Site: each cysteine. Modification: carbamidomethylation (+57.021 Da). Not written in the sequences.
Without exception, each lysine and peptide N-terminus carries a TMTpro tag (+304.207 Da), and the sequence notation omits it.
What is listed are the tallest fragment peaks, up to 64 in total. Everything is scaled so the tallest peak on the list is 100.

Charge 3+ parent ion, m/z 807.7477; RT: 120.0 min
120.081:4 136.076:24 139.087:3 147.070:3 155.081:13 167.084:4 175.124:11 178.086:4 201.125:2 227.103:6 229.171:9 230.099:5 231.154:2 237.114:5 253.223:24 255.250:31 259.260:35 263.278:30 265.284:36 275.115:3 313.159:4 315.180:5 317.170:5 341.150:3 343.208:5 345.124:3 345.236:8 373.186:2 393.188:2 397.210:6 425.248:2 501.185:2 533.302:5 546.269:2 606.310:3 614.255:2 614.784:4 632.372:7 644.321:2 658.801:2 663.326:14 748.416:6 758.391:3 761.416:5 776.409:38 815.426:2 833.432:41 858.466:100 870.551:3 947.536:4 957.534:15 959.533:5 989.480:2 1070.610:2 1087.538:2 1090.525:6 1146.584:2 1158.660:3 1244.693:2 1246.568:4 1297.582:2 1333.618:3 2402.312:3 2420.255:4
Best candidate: GDEGLGPCSSSLVPEVTGVTR (confident, 99%)
Modifications: only the fixed ones
Formula: C95[13C]7H170N26[15N]2O37S
Share of listed intensity explained: 46%
Bond coverage: 12 of 20
Order not shown by the fragments: G1-E3, P7-C8, T17-R21
Fragment assignments:
- internal GP, 155.081
- internal SL, 201.125
- internal PE, 227.103
- internal PCS, 345.124
- y5, 533.302
- b3, 606.310
- y6, 632.372
- b4, 663.326
- a5, 748.416
- b5-H2O, 758.391
- y7, 761.416
- b5, 776.409
- b6-H2O, 815.426
- b6, 833.432
- y8, 858.466
- y9, 957.534
- y10, 1070.610
- b8, 1090.525
- y12, 1244.693
- b10-H2O, 1246.568

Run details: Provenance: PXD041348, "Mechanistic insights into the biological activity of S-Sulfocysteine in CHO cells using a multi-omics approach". The origin of the sample is Cricetulus griseus. Conditions of this sample: run type: fraction series; strain: CHO-K1 GS; material: cells; extract: tryptic peptides, high pH reversed-phase fraction; fraction: fraction 2. The protein sample was treated with trypsin for digestion. Spectra from timsTOF Pro.